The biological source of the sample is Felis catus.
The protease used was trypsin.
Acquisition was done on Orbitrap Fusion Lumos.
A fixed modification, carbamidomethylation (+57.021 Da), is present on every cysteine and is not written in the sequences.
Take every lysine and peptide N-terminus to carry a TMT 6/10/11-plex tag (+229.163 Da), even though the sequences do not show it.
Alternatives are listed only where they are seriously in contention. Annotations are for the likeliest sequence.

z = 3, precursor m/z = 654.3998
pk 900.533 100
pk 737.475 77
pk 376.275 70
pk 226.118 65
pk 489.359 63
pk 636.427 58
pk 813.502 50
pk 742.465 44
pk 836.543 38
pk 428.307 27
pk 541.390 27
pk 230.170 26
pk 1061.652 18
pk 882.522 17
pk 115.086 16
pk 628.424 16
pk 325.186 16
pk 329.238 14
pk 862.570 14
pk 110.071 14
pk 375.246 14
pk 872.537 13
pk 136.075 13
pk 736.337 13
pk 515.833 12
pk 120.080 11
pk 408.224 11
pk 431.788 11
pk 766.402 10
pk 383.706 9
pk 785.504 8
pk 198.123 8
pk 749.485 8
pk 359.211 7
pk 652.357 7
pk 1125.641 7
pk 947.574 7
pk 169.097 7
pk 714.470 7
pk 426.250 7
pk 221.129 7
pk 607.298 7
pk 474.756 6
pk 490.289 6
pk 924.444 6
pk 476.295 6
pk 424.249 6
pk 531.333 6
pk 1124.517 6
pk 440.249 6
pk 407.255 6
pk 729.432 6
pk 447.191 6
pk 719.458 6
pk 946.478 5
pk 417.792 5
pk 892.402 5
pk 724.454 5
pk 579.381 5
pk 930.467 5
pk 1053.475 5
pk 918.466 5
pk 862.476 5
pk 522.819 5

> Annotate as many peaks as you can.
m/z 120.080: imm. F
m/z 198.123: int PQ-CO
m/z 226.118: int PQ
m/z 230.170: whole tag
m/z 325.186: int PQV
m/z 329.238: b1
m/z 376.275: y1
m/z 428.307: b2
m/z 489.359: y2
m/z 522.819: y7-NH3²⁺
m/z 531.333: y7²⁺
m/z 541.390: b3
m/z 628.424: b4
m/z 636.427: y3
m/z 714.470: a5
m/z 719.458: y4-H2O
m/z 724.454: b5-H2O
m/z 737.475: y4
m/z 742.465: b5
m/z 785.504: a6
m/z 813.502: b6
m/z 836.543: y5
m/z 872.537: a7
m/z 882.522: b7-H2O
m/z 900.533: b7
m/z 947.574: y6-NH3
m/z 1061.652: y7
m/z 1125.641: b9

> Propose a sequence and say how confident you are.
#1 VVLSNASPQVTFLK 0.99

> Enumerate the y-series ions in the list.
y1, y2, y3, y4, y5 and y7.

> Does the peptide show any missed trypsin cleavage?
No site was missed.